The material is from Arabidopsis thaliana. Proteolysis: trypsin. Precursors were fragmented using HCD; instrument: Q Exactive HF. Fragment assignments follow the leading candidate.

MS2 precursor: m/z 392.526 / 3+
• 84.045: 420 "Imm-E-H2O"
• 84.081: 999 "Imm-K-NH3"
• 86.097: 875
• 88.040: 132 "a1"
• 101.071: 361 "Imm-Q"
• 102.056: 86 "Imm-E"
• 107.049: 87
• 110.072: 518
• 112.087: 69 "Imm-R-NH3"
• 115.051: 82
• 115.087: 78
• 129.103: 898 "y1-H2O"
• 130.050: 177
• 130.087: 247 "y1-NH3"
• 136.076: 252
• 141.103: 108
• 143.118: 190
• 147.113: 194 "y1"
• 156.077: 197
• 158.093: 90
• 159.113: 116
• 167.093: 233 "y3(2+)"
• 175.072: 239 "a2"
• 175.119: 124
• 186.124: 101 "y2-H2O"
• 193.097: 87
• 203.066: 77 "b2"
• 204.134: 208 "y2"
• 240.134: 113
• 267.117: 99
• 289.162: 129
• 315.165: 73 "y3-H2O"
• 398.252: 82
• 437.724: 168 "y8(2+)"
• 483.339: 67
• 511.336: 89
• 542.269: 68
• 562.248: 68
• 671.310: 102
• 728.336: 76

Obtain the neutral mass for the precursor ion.
1174.556 Da = 3 × (m/z − 1.00728).

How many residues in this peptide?
It has 11 residues.

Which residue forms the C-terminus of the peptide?
Lysine, i.e. K.

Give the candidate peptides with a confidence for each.
DSVAQRGEEGK (confidence 0.99)